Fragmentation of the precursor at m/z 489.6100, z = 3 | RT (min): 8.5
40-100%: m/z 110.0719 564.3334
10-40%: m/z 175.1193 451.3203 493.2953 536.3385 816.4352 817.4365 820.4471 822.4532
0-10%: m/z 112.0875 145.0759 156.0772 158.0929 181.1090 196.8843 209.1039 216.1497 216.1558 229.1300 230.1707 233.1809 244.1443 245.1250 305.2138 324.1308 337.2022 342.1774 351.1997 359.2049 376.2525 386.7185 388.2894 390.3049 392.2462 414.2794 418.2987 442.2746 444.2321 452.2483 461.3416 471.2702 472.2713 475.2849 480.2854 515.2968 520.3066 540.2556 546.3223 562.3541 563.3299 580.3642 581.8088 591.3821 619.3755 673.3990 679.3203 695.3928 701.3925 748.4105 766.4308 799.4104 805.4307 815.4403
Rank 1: (+304.21)-STAHADEK(+304.21)
Match confidence: very strong
Also possible: -
Modified residues: a TMTpro tag on the N-terminus and a TMTpro tag on K8; Calculated monoisotopic mass: 1465.8022 Da; Precursor error: +4.1 ppm; Matched intensity: 60%; Bond coverage: 7 of 7; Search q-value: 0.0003; Protein match: Macrophage colony-stimulating factor 1 receptor (Csf1r, P09581); Taxon: Mus musculus; Measured neutral mass: 1465.808 Da; Stretches of unproven order: none
Assigned peaks:
110.07: immonium H
181.11: int AH-CO
209.10: int AH
305.21: whole tag
324.13: int HAD
351.20: b4++
386.72: b5++
392.25: b1
444.23: b6++
451.32: y1
452.25: y5++
475.28: b2-H2O
493.30: b2
536.34: a3
546.32: b3-H2O
562.35: y2-H2O
564.33: b3
580.36: y2
673.40: a4
695.39: y3
701.39: b4
766.43: y4

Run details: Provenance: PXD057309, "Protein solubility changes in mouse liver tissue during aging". The sample was taken from Mus musculus. Sample conditions: run type: fraction series; material: liver; fraction: 22. Protease: trypsin. The fragmentation method was HCD, and the measurements were made on Orbitrap Exploris 480.